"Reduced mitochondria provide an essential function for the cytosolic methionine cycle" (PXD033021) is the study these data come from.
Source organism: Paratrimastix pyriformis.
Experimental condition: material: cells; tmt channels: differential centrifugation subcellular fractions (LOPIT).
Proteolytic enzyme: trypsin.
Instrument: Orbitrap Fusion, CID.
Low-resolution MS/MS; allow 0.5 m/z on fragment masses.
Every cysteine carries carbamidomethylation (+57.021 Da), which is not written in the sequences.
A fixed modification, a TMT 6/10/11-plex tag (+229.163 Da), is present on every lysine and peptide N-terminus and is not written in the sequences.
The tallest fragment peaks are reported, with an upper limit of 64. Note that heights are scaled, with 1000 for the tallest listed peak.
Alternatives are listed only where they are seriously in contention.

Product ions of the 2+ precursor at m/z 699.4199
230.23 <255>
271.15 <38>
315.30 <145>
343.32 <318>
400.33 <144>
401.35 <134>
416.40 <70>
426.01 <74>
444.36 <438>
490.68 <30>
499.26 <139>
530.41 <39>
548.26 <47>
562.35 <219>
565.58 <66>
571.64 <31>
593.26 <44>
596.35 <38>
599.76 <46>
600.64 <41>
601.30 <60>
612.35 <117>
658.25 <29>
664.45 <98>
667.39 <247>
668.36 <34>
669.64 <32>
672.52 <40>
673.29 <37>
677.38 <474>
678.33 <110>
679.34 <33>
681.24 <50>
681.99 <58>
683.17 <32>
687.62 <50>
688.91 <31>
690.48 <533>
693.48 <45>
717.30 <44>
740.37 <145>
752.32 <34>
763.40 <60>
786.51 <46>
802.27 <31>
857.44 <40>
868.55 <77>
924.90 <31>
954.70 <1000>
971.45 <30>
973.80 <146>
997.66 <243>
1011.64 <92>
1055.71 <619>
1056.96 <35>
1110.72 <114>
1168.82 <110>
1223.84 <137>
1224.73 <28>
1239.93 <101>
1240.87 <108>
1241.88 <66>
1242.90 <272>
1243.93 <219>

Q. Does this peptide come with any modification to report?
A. No.

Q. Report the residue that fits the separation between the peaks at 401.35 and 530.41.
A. The gap amounts to 129.06; the matching residue is glutamate (E) at residue mass 129.04.

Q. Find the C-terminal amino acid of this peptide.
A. Arginine (R).

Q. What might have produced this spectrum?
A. LTPAQQEIIR - very high

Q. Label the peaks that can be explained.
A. 401.35 is y3, 530.41 is y4, 786.51 is y6, 954.70 is y8, 1055.71 is y9, 343.32 is b1, 444.36 is b2, 612.35 is b4, 868.55 is b6, 997.66 is b7, 1110.72 is b8, 1223.84 is b9, 271.15 is y2-NH3, 315.30 is a1, 416.40 is a2, 690.48 is precursor-H2O²⁺, 1224.73 is b9 iso1

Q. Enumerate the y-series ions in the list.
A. y3, y4, y6, y8 and y9.

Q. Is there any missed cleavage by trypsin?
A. No, none.

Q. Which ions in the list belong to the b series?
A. b1, b2, b4, b6, b7, b8 and b9.